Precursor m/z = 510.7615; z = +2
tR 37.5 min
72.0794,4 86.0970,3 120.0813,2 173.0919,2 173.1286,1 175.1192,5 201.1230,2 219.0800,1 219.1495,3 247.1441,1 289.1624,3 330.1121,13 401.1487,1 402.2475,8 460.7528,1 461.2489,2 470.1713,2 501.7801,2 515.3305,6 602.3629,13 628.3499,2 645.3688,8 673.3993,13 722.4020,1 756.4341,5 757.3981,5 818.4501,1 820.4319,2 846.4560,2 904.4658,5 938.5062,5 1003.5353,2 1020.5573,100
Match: EAM[+15.9949]ASIINR
Estimated confidence: almost certain
Mods: oxidation on M3 | Elemental formula: C41H73N13O15S | Theoretical neutral mass: 1019.5070 Da | Share of listed intensity explained: 32% | Cleavages seen: 7 of 8 | Protein match: Dedicator of cytokinesis protein 7 (DOCK7, Q96N67) | Position in protein: 819-827 | Protein's organism: Homo sapiens
Identified fragments: L/I immonium (86.0970) | a2 (173.0919) | y1 (175.1192) | y2 (289.1624) | b3-H2O (330.1121) | b4-H2O (401.1487) | y3 (402.2475) | y4 (515.3305) | y5 (602.3629) | y6 (673.3993) | y7-CH4SO (756.4341) | y7 (820.4319)

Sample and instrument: Material from Homo sapiens was analysed. Sample conditions: extract: MHC class I immunoprecipitated peptides. Digestion enzyme: none used. The mass spectrometer was orbitrap.